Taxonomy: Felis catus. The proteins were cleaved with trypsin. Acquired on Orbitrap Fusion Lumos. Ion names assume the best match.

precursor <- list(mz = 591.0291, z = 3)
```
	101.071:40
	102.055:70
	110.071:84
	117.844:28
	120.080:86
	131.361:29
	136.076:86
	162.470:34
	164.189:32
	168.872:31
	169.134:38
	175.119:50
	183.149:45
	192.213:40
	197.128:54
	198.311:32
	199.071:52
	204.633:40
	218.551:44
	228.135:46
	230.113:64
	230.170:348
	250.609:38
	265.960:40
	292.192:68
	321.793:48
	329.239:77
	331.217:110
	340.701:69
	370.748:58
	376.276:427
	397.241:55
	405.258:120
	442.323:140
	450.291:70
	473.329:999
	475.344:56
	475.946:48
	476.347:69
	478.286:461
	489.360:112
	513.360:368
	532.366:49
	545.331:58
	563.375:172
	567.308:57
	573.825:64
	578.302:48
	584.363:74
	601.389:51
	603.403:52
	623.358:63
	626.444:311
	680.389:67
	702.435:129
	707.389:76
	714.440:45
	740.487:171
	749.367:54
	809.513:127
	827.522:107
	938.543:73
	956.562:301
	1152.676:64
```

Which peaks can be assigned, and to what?
376.28 is y1, 473.33 is y2, 601.39 is y3, 702.44 is y4, 329.24 is b1, 442.32 is b2, 513.36 is b3, 626.44 is b4, 740.49 is b5, 827.52 is b6, 956.56 is b7, 584.36 is y3-NH3, 809.51 is b6-H2O, 938.54 is b7-H2O, 1152.68 is b9-H2O, 228.14 is int IN, 230.11 is int TQ, 101.07 is imm. Q, 102.06 is imm. E, 230.17 is cleaved tag

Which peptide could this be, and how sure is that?
[TMT6plex]-VIAINSELTQPK[TMT6plex] (very strong)